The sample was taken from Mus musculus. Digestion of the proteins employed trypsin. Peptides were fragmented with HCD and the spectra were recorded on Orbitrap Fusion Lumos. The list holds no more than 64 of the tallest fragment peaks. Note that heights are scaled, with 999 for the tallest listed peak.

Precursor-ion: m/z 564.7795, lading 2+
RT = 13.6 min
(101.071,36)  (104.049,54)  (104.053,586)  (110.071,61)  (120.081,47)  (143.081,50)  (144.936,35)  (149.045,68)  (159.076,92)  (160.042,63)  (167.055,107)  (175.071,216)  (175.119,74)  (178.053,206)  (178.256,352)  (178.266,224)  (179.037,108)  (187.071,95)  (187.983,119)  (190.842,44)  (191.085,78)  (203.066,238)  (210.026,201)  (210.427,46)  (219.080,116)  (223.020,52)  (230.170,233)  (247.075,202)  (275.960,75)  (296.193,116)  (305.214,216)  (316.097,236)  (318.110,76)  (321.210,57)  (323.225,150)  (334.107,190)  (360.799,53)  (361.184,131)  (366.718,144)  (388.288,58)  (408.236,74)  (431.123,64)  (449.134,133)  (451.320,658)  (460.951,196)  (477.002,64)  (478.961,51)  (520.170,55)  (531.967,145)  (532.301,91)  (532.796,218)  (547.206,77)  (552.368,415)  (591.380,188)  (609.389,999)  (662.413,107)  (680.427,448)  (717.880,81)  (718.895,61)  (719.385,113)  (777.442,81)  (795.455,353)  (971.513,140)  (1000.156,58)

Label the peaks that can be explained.
y1 +K(tmtpro)	451.320
y2 +T	552.368
y3 +G	609.389
y4 +A	680.427
y5 +D	795.455
b2 +DS	203.066
b3 +M	334.107
b4 +D	449.134
b5 +A	520.170
y3-H2O	591.380
y4-H2O	662.413
y5-H2O	777.442
b3-H2O	316.097
b4-H2O	431.123
a2	175.071
internal GT	159.076
internal DA	187.071
internal SM-CO	191.085
internal SM	219.080
internal MD	247.075
internal MDA	318.110
immonium M	104.053
cleaved tag	305.214

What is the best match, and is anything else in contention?
DSMDAGTK(tmtpro), almost certain, 99%

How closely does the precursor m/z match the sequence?
Computed m/z 564.7799, giving -0.8 ppm error.